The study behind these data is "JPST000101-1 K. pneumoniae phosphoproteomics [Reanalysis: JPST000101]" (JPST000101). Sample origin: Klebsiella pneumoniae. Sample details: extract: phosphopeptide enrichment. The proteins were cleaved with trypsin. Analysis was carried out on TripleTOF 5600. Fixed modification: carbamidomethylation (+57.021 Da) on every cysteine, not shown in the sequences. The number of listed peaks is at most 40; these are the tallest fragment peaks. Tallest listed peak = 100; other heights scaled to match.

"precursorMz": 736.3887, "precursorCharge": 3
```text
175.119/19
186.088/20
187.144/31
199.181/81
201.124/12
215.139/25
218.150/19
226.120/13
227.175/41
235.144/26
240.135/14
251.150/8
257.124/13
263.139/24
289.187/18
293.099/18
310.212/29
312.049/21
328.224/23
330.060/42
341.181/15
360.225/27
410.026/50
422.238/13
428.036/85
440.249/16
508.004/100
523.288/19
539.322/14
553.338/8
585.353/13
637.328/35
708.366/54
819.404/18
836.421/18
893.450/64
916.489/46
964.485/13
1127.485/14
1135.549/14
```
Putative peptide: IITIGSVVGTMGNAGQANYAAAK (99%)
Modifications: none
Elemental formula: C95H159N27O31S
Monoisotopic mass: 2206.1416 Da
Mass error: +1.2 ppm
Intensity explained: 52%
Backbone bonds with an ion: 13 of 22
Species: Klebsiella pneumoniae
Order taken from the database: I4-S6, V7-M11, G12-N13, A22-K23
Fragment assignments:
| m/z | ion |
|---|---|
| 186.088 | internal-NA |
| 187.144 | internal-IT-28 |
| 199.181 | a2 |
| 201.124 | y2-17 |
| 215.139 | internal-IT |
| 218.150 | y2 |
| 227.175 | b2 |
| 257.124 | internal-AGQ |
| 289.187 | y3 |
| 310.212 | b3-18 |
| 328.224 | b3 |
| 360.225 | y4 |
| 523.288 | y5 |
| 585.353 | b6 |
| 637.328 | y6 |
| 708.366 | y7 |
| 819.404 | y8-17 |
| 836.421 | y8 |
| 893.450 | y9 |
| 964.485 | y10 |
| 1135.549 | y12 |